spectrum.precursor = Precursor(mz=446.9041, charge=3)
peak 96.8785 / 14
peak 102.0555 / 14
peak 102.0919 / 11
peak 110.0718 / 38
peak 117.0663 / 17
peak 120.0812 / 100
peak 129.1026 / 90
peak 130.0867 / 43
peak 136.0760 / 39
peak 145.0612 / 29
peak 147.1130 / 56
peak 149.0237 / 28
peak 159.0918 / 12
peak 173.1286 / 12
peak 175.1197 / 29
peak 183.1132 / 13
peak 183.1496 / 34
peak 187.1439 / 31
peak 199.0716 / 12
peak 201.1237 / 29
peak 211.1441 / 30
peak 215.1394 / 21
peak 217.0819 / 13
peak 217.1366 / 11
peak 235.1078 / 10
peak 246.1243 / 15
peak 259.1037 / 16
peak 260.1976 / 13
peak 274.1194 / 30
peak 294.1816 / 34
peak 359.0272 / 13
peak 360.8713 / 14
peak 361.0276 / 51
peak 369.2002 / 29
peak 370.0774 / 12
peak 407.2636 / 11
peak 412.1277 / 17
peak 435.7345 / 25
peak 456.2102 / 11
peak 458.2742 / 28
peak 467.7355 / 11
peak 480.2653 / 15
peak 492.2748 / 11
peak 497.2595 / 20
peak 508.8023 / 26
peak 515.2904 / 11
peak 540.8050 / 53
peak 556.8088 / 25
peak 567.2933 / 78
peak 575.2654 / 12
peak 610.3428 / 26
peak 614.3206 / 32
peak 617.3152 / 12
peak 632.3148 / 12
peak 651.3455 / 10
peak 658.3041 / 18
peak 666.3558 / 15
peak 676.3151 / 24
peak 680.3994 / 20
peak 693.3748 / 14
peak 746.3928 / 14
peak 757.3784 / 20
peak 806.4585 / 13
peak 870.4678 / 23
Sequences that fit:
1) SGNPLLM(+15.99)LQGHR, 0.99
Modifications: oxidation on M7 | Monoisotopic mass: 1337.6874 Da | Error: +2.3 ppm | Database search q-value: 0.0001 | Protein match: General transcriptional corepressor TUP1 (TUP1, P16649) | Residues: 661-672 | Organism: Saccharomyces cerevisiae | Observed mass: 1337.690 Da | Residues whose order the peaks leave open: S1-G2, G10-H11
Fragment assignments:
imm. H 110.0718
a2 117.0663
b2 145.0612
y1 175.1197
b3 259.1037
y9³⁺ 360.8713
y3 369.2002
y7²⁺ 435.7345
y8²⁺ 492.2748
y4 497.2595
y9-CH4SO²⁺ 508.8023
y9²⁺ 540.8050
y5 610.3428
y6 757.3784
y7 870.4678

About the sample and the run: The sample was taken from Saccharomyces cerevisiae. The study asks how nucleocytoplasmic shuttling of the yeast mRNA decay factor Xrn1, imported by the karyopherin Kap120 through two nuclear localization sequences, controls mRNA synthesis and decay. Proteomics runs profile the interactome of FLAG-tagged Xrn1 purified from yeast. Cleavage enzyme: trypsin. Note that the data were acquired on Q Exactive with HCD fragmentation.